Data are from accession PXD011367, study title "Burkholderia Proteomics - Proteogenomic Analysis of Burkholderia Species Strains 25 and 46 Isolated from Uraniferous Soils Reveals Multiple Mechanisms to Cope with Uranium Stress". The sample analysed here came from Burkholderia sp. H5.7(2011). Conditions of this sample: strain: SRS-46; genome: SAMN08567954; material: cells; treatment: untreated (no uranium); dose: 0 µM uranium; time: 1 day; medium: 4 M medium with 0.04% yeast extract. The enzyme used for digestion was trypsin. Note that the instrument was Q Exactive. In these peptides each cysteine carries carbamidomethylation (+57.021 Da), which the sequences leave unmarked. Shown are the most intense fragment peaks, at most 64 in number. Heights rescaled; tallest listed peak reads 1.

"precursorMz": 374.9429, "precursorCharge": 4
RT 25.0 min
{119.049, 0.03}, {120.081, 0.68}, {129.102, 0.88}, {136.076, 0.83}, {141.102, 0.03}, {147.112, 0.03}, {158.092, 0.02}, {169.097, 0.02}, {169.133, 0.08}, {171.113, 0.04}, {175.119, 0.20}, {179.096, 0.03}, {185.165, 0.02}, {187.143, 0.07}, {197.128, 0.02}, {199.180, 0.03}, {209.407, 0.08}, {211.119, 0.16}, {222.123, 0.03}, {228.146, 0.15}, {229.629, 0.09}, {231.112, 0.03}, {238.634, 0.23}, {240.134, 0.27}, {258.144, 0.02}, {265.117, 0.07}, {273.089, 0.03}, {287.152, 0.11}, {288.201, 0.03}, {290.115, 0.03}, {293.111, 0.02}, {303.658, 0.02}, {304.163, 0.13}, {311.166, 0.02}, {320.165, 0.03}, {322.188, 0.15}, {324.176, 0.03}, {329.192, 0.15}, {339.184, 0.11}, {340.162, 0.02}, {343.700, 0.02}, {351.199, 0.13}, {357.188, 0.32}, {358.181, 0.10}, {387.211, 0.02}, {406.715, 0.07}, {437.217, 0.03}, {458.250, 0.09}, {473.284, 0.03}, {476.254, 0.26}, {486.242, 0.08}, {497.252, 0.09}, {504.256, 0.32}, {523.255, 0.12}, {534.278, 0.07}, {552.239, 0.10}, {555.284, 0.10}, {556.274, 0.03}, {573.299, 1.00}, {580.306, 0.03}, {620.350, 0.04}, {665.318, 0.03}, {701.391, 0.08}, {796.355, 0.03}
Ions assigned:
y1 +R 175.119
y2 +E 304.163
y4 +TA 476.254
y5 +P 573.299
y5++ 287.152
y6 +K 701.391
y6++ 351.199
y8++ +YE 497.252
b2 +AR 228.146
b3 +E 357.188
b3++ 179.096
b4 +F 504.256
b6 +YE 796.355
y1-NH3 158.092
y5-H2O 555.284
y5-NH3 556.274
y7-H2O++ 406.715
b2-NH3 211.119
b3-H2O 339.184
b3-NH3 340.162
b4-H2O 486.242
a3 329.192
internal EK-H2O 240.134
internal EK 258.144
internal YE-CO 265.117
internal YE 293.111
immonium F 120.081
immonium Y 136.076
Sequence: AREFYEKPTAER 99%
PTMs: none
Chemical formula: C66H101N19O21
Monoisotopic mass: 1495.7419 Da
Precursor mass error: +0.4 ppm
From protein: Small ribosomal subunit protein bS21 (rpsU, A0A103AN37)
Observed mass: 1495.742 Da